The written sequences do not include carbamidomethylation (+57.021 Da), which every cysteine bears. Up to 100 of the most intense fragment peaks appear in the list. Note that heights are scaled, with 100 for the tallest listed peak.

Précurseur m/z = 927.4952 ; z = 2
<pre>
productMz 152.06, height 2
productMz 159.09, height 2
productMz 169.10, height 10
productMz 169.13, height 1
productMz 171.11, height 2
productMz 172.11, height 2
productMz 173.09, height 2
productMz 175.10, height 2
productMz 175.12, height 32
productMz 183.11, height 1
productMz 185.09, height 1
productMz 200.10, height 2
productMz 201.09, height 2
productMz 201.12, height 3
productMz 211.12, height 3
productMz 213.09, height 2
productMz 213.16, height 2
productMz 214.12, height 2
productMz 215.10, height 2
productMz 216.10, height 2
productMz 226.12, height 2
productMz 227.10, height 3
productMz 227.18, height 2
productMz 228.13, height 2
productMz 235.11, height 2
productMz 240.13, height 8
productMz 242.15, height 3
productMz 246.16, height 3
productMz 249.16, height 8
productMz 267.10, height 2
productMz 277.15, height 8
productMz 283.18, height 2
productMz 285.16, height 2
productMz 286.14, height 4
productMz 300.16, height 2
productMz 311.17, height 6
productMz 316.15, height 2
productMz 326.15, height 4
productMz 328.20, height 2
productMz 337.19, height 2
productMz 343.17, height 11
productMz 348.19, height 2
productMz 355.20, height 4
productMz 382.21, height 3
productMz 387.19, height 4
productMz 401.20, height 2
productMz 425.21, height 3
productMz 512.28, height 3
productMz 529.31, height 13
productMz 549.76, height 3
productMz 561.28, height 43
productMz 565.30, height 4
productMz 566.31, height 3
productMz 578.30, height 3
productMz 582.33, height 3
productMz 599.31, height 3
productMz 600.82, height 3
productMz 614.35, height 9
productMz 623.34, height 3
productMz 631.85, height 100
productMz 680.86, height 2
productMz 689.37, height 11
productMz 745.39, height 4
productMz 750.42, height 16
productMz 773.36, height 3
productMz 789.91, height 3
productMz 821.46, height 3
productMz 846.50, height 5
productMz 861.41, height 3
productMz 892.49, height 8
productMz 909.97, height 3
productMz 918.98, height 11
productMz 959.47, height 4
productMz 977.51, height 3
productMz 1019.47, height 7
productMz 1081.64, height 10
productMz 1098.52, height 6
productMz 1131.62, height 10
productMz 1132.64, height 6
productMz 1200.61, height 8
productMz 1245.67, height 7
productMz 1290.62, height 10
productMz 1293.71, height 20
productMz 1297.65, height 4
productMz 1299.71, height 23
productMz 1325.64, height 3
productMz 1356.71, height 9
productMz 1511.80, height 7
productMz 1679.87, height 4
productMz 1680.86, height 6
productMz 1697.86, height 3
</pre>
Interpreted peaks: {"y1": 175.12, "y4": 561.28, "y6": 773.36, "y10": 1200.61, "y13": 1511.80, "b3": 343.17, "b10": 1081.64, "b12": 1293.71, "b15": 1679.87, "b2-NH3": 211.12, "b3-NH3": 326.15, "b4-NH3": 425.21, "p-NH3++": 918.98, "imm. W": 159.09}
Best candidate: ARDVLVSQVLPDWAER
Posterior probability: 0.90
Mods: none
Formula: C82H132N24O25
Calculated mass: 1852.9795 Da
Backbone bonds with an ion: 5 of 15
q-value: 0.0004
Protein: TRAP transporter, periplasmic protein (SPO1112, Q5LUE2)
Species: Ruegeria pomeroyi
Measured neutral mass: 1852.976 Da
Order taken from the database: A1-D3, V4-V6, S7-L10, P11-D12, W13-E15

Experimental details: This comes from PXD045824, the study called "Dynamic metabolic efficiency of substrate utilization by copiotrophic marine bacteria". The study's record names Alteromonas macleodii and Ruegeria pomeroyi DSS-3. Proteins were subjected to digestion with trypsin. The measurements were made on Orbitrap Fusion.